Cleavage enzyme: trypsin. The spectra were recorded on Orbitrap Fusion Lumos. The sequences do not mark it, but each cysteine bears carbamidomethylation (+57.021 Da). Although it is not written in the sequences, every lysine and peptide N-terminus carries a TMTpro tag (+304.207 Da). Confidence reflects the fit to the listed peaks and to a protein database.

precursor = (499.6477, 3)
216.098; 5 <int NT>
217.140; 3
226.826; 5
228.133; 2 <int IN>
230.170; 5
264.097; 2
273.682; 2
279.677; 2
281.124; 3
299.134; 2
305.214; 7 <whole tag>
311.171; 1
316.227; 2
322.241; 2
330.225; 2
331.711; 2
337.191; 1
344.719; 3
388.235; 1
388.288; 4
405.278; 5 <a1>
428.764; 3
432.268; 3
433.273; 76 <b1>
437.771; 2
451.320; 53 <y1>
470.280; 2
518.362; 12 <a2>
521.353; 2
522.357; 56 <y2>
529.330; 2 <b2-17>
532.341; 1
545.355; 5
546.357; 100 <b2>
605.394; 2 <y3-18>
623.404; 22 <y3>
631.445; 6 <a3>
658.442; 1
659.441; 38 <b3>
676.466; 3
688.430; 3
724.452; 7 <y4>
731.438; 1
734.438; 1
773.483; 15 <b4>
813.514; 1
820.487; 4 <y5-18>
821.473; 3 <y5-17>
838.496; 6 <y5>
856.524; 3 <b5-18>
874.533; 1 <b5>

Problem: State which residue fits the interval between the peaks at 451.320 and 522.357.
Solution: They sit 71.037 apart, and that matches alanine (A) (residue mass 71.037).

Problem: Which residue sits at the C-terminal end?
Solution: K (lysine).

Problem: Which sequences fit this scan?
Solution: QLINTTAK, probability 99%